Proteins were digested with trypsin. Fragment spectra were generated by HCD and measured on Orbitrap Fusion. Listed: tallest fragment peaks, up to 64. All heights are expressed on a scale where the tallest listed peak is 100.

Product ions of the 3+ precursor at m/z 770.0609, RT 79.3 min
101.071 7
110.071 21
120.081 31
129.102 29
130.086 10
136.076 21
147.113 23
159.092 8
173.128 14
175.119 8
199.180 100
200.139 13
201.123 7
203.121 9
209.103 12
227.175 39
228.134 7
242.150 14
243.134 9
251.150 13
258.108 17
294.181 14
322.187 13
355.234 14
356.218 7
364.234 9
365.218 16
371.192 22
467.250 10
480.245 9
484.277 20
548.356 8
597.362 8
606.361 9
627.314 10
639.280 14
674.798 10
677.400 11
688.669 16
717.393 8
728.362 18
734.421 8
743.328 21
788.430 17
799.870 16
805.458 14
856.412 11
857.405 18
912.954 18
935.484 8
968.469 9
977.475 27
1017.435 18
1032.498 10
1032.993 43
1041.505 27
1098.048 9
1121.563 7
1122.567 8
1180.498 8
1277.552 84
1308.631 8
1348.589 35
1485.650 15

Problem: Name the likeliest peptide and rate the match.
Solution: LLQELILHAPYC[Carbamidomethyl]ETFDAFK [99%]

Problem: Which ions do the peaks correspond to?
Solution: immonium Q 101.071, immonium H 110.071, immonium F 120.081, y1-H2O 129.102, y1-NH3 130.086, immonium Y 136.076, y1 147.113, a2 199.180, int. HA 209.103, b2 227.175, int. LQ 242.150, int. EL 243.134, int. LH 251.150, int. QE 258.108, y2 294.181, int. LHA 322.187, b3 355.234, int. ELI 356.218, int. ILH 364.234, y3 365.218, int. LQE 371.192, b4-NH3 467.250, y4 480.245, b4 484.277, b5 597.362, y5 627.314, y10++ 639.280, y11++ 674.798, y6 728.362, y12++ 743.328, y13++ 799.870, y14++ 856.412, y7 857.405, y15++ 912.954, y16-H2O++ 968.469, y16++ 977.475, y8 1017.435, y17-H2O++ 1032.498, y17-NH3++ 1032.993, y17++ 1041.505, y18++ 1098.048, y9 1180.498, y10 1277.552, y11 1348.589, y12 1485.650

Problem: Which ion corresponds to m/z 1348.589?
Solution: m/z 1348.589 = y11; the last 11 residues (APYCETFDAFK), charge 1+.

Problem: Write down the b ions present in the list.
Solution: b2, b3, b4 and b5.

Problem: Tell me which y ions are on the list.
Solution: y1, y2, y3, y4, y5, y6, y7, y8, y9, y10, y11, y12, y13, y14, y15, y16, y17 and y18.